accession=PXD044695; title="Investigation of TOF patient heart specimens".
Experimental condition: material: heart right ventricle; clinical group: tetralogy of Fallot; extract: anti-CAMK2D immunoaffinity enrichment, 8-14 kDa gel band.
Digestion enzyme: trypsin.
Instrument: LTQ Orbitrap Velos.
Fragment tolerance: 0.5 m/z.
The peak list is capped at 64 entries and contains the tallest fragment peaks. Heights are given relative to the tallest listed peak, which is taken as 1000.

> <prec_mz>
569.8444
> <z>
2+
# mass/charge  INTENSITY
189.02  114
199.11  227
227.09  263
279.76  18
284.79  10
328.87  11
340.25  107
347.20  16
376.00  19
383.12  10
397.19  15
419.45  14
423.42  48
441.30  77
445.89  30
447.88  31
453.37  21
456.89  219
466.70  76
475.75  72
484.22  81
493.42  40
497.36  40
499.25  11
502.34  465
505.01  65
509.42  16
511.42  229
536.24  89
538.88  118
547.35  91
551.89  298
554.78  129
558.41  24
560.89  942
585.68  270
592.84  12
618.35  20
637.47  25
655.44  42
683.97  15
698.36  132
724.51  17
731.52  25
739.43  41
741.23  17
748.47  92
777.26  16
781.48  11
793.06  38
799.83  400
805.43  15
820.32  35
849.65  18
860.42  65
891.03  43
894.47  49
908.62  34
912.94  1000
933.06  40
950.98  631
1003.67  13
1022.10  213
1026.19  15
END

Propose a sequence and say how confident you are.
LILTLTHGTAV [99%]

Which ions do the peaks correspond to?
189.02 (y_2+), 199.11 (a_2+), 227.09 (b_2+), 340.25 (b_3+), 423.42 (b_4-H2O+), 441.30 (b_4+), 456.89 (y_9++), 484.22 (y_5+), 511.42 (b_10++), 554.78 (b_5+), 560.89 (prec-H2O++), 585.68 (y_6+), 637.47 (b_6-H2O+), 655.44 (b_6+), 698.36 (y_7+), 799.83 (y_8+), 912.94 (y_9+), 950.98 (b_9+)